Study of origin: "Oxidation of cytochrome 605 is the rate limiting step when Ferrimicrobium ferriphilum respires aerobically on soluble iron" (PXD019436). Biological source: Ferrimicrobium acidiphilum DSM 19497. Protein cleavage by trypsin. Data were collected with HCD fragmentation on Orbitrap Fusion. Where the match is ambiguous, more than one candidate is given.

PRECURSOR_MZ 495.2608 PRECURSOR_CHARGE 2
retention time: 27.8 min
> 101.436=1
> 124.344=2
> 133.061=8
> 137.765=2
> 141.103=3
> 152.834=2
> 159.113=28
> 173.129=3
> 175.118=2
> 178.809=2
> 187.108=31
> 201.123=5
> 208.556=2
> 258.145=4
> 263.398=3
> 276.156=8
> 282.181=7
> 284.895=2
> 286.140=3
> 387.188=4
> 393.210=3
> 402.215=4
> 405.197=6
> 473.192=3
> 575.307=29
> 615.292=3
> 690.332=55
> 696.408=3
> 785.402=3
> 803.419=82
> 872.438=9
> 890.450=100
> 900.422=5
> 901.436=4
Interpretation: VSLDGLEEK (prob. 99%)
PTMs: none
Monoisotopic mass: 988.5077 Da
Mass error: -0.6 ppm
Intensity explained: 89%
Bond coverage: 6 of 8
From protein: Valine--tRNA ligase (valS, A0A0D8FVX9)
Protein positions: 8-16
Species: Ferrimicrobium acidiphilum
Ions assigned:
159.113 a2
173.129 SL-CO internal
187.108 b2
201.123 SL internal
258.145 y2-H2O
276.156 y2
282.181 b3-H2O
286.140 LDG internal
387.188 y3-H2O
393.210 y7-H2O++
402.215 y7++
405.197 y3
575.307 y5
690.332 y6
785.402 y7-H2O
803.419 y7
872.438 y8-H2O
890.450 y8